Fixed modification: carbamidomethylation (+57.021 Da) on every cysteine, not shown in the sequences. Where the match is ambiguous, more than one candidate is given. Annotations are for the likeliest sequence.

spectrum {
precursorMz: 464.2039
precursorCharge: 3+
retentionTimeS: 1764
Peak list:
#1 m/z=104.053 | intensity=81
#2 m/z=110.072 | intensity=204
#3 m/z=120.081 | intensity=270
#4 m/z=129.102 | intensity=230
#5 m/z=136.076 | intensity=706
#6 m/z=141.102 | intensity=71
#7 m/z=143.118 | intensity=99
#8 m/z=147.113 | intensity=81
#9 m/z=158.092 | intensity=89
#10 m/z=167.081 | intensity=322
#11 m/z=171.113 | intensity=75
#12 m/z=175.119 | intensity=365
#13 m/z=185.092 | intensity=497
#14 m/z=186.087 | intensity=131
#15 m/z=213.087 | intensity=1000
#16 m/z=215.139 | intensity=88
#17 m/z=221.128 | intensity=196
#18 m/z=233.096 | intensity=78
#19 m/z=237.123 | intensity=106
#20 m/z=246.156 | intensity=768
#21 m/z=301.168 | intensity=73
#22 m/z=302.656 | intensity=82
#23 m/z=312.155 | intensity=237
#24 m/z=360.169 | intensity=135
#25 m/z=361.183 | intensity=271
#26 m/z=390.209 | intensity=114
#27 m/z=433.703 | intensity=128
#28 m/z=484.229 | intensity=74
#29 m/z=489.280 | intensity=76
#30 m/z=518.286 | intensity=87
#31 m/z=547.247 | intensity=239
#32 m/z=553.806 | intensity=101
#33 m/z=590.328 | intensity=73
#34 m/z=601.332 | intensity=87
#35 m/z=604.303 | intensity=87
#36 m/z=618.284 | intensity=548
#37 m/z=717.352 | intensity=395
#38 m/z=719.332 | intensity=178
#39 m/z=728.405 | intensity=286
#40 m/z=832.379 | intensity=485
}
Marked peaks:
175.119  y1 +R
361.183  y3 +AD
489.280  y4 +K
604.303  y5 +D
302.656  y5^2
719.332  y6 +N(+0.98)
360.169  y6^2
433.703  y7^2 +F
484.229  y8^2 +T
158.092  y1-NH3
233.096  a2
104.053  imm. M
120.081  imm. F
136.076  imm. Y
Match: EMYTFN(+0.98)DKADR
Confidence in the match: 98%
Next best: n/a
PTMs: deamidation on N6
Formula: C59H87N15O22S
Precursor mass error: +2.0 ppm
Matched intensity: 28%
Cleavages seen: 7 of 10
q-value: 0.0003
Protein's organism: Myxococcus xanthus
Measured neutral mass: 1389.590 Da
Residues whose order the peaks leave open: E1-Y3, A9-D10

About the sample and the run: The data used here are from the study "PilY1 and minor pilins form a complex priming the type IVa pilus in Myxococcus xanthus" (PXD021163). The sample was obtained from Myxococcus xanthus DK 1622. Sample details: strain: DK1622 derivative. The protease used was trypsin. These spectra were measured on Q Exactive.